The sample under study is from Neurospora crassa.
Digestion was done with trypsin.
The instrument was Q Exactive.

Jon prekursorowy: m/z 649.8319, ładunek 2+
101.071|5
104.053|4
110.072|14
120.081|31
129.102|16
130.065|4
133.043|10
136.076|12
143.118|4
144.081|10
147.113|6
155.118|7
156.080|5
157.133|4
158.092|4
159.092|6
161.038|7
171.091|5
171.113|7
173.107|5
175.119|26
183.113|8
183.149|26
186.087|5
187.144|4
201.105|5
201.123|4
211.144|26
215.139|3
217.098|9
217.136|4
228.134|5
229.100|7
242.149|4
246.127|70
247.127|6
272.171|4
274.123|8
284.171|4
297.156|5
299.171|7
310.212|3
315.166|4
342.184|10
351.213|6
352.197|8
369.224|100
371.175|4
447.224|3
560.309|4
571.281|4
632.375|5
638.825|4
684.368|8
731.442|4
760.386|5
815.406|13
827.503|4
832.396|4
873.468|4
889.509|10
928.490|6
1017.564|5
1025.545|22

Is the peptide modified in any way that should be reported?
Yes, it bears carbamidomethylation on C1.

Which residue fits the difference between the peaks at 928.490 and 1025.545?
The match is proline (P): gap 97.055, residue mass 97.053.

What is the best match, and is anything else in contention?
C(+57.02)LPLMLSDPPR
Estimated probability: 99%

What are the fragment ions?
104.053 immonium M
133.043 a1+
158.092 y1-NH3+
175.119 y1+
183.113 internal-LS-H2O
183.149 internal-LP-CO
201.123 internal-LS
211.144 internal-LP
246.127 a2+
272.171 y2+
274.123 b2+
342.184 internal-PLM
351.213 y3-H2O+
352.197 y3-NH3+
369.224 y3+
371.175 b3+
571.281 y5+
684.368 y6+
928.490 y8+
1025.545 y9+

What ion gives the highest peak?
m/z 369.224 is labelled y3+, which refers to the last 3 residues (PPR), charge 1+.